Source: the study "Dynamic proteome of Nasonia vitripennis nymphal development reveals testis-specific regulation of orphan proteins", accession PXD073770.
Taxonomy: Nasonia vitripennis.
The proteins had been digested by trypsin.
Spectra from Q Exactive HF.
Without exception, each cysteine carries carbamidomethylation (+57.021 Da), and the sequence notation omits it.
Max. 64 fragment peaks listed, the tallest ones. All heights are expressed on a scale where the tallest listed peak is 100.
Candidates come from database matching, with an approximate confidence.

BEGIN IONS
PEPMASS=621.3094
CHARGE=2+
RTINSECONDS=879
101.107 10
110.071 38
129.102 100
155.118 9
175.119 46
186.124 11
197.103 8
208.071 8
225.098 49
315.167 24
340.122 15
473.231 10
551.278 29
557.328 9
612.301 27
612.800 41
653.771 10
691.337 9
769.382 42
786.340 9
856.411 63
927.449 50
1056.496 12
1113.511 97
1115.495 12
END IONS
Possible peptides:
  KGEASFASTTSR | 0.99
Modified residues: none
Elemental formula: C51H84N16O20
Monoisotopic mass: 1240.6048 Da
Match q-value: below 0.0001
Protein: AAA+ ATPase domain-containing protein (A0A7M7G1Z9)
Residues: 94-105
Stretches of unproven order: F6-A7, S8-S11
Peak assignments:
m/z 175.119: y1 +R
m/z 551.278: y5
m/z 769.382: y7 +FA
m/z 856.411: y8 +S
m/z 927.449: y9 +A
m/z 1056.496: y10 +E
m/z 1113.511: y11 +G
m/z 186.124: b2 +KG
m/z 315.167: b3 +E
m/z 473.231: b5 +AS
m/z 691.337: b7 +FA
m/z 101.107: a1
m/z 612.301: prec-H2O^2
m/z 612.800: prec-NH3^2